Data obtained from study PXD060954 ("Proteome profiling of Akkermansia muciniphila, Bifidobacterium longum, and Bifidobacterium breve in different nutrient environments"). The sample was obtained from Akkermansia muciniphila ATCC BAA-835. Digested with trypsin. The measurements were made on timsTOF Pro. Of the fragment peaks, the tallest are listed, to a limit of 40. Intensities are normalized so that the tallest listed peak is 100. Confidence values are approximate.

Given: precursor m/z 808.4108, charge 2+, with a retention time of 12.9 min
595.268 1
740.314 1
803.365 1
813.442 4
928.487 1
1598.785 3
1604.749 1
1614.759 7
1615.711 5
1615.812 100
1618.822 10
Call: KTVETEDPDEIIAR (0.60); something else (0.40)
Peak labels:
595.268 1 unassigned
740.314 1 unassigned
803.365 1 b7+
813.442 4 y7+
928.487 1 y8+
1598.785 3 unassigned
1604.749 1 unassigned
1614.759 7 unassigned
1615.711 5 unassigned
1615.812 100 parent+
1618.822 10 unassigned